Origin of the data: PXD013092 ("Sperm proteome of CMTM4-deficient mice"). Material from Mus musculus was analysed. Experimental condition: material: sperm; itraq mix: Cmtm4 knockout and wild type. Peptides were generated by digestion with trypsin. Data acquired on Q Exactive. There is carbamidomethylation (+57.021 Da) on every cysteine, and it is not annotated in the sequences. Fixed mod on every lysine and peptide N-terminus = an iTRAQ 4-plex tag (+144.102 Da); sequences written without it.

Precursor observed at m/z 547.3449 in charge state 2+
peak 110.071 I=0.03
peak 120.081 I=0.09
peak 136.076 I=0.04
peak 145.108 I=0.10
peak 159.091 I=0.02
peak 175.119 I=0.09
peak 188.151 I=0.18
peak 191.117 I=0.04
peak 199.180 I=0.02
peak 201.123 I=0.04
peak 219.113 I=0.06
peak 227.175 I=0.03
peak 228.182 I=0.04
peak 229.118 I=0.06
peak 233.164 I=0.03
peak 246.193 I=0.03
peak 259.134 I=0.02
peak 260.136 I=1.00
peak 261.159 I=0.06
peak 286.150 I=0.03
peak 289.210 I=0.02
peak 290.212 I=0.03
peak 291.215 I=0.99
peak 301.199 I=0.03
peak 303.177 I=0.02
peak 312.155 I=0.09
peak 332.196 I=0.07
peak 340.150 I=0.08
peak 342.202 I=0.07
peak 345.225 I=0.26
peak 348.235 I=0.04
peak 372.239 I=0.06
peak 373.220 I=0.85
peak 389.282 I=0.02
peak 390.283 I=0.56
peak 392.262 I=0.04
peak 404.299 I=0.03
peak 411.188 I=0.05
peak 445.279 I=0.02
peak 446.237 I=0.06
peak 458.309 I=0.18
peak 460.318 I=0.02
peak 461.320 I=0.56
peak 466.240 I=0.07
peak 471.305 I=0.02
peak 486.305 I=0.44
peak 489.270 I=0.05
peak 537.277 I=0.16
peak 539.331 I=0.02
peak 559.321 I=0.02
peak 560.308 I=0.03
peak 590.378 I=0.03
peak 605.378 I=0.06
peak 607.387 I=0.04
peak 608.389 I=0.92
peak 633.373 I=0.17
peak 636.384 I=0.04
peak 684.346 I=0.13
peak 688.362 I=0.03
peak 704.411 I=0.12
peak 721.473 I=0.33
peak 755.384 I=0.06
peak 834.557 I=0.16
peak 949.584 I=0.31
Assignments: 291.215 -> y(1), 390.283 -> y(2), 461.320 -> y(3), 608.389 -> y(4), 721.473 -> y(5), 834.557 -> y(6), 260.136 -> b(1), 373.220 -> b(2), 486.305 -> b(3), 633.373 -> b(4), 704.411 -> b(5), 590.378 -> y(4)-H2O, 345.225 -> a(2), 458.309 -> a(3), 605.378 -> a(4), 191.117 -> int(FA-CO), 199.180 -> int(II-CO), 219.113 -> int(FA), 227.175 -> int(II), 233.164 -> int(IF-CO), 261.159 -> int(IF), 332.196 -> int(IFA), 445.279 -> int(IIFA), 120.081 -> immonium F, 145.108 -> cleaved tag
Plausible peptides:
1) DIIFAVK, confident, 99%
Bond coverage: 6 of 6
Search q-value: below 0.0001
Protein match: Pyruvate dehydrogenase E1 component subunit beta, mitochondrial (Pdhb, Q9D051)
Residues: 348-354
Observed mass: 1092.675 Da
Residues the ladder does not order: none